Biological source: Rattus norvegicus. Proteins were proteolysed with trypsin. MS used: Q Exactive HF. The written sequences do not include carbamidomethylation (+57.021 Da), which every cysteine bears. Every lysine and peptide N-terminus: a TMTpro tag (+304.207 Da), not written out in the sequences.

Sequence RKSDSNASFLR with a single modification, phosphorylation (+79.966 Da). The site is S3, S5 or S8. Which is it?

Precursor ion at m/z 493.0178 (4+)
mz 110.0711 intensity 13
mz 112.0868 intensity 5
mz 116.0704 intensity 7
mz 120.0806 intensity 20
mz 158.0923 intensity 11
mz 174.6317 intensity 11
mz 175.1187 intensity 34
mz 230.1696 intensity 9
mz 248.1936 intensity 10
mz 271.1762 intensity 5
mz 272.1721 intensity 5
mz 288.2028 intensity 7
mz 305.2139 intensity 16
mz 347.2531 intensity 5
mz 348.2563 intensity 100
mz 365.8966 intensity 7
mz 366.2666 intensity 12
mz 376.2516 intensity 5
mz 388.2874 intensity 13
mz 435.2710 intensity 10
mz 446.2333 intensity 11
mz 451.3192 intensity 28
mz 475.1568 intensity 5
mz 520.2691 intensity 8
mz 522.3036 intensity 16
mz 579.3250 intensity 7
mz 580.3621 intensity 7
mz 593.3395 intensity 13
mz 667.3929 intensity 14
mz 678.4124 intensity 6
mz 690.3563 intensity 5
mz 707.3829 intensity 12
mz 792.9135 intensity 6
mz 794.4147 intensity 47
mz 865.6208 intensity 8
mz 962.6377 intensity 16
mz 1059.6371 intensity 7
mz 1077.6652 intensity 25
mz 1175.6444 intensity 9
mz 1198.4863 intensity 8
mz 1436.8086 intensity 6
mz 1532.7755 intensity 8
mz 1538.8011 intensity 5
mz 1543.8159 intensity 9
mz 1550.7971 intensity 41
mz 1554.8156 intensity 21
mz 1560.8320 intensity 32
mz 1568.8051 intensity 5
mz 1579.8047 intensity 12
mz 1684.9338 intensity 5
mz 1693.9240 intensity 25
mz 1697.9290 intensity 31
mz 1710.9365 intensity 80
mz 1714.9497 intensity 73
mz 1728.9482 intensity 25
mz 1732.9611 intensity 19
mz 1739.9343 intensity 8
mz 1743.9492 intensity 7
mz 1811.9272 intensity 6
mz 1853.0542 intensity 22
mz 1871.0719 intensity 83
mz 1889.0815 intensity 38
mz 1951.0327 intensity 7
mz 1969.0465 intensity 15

Modified at S3: RKS[Phospho]DSNASFLR. Judged by y7+ at 794.4147 and b4+ at 1175.6444, the fit is to S3 and not to S5. A modification at S3 accounts for y4+ at 522.3036, y5+ at 593.3395 and y7+ at 794.4147, whereas one at S8 does not.

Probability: 98%
Peak annotations: 794.4147: y7+, 175.1187: y1+, 1077.6652: b4-H3PO4+, 120.0806: imm(F), 305.2139: whole tag, 962.6377: b3-H3PO4+, 522.3036: y4+, 1969.0465: p+, 593.3395: y5+, 707.3829: y6+, 158.0923: y1-NH3+, 435.2710: y3+, 1175.6444: b4+, 865.6208: a2+, 579.3250: b4-H2O++, 288.2028: y2+, 1436.8086: b8-H3PO4+, 690.3563: y6-NH3+, 112.0868: imm(R-NH3), 271.1762: y2-NH3+